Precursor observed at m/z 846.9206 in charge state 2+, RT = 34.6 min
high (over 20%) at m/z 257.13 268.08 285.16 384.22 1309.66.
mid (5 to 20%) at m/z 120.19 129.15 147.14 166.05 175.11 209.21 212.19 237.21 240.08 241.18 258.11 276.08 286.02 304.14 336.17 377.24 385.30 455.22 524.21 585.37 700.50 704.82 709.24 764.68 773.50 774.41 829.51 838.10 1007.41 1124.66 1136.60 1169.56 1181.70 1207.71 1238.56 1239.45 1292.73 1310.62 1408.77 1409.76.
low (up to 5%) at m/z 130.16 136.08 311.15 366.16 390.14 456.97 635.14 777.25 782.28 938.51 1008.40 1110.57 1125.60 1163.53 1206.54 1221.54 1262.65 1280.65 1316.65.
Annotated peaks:
| m/z | ion |
|---|---|
| 129.15 | y1-H2O |
| 147.14 | y1 |
| 257.13 | a2 |
| 276.08 | y2 |
| 285.16 | b2 |
| 366.16 | b3-H2O |
| 377.24 | y3 |
| 384.22 | b3 |
| 385.30 | b3 M+1 |
| 455.22 | b4 |
| 524.21 | y4 |
| 704.82 | y12++ |
| 773.50 | y13++ |
| 782.28 | y6 |
| 838.10 | p-H2O++ |
| 938.51 | y7 |
| 1124.66 | y9 |
| 1125.60 | y9 M+1 |
| 1169.56 | b10 |
| 1221.54 | y10-NH3 |
| 1238.56 | y10 |
| 1239.45 | y10 M+1 |
| 1292.73 | y11-NH3 |
| 1309.66 | y11 |
| 1310.62 | y11 M+1 |
| 1316.65 | b11 |
| 1408.77 | y12 |
| 1409.76 | y12 M+1 |
Likeliest peptide: FHVANSVREEFTEK (99%)
PTMs: none
Monoisotopic mass: 1691.8267 Da
Precursor error: -0.1 ppm
Bond coverage: 11 of 13
Species: Mycolicibacterium smegmatis
Neutral mass: 1691.827 Da
Order not fixed by the main ion series: S6-V7

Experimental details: Species of origin: Mycolicibacterium smegmatis. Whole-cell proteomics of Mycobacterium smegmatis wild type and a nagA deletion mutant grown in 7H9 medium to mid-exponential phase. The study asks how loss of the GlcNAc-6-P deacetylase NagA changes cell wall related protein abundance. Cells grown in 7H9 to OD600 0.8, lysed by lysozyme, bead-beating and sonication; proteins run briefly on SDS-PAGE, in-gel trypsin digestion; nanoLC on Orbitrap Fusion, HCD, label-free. Recorded for this sample: material: whole cells; medium: Middlebrook 7H9; time: mid-exponential phase (OD600 0.8); genotype: nagA deletion mutant. Digestion: trypsin. Which instrument? Orbitrap Fusion. Fragment masses are of low resolution, good to about 0.5 m/z.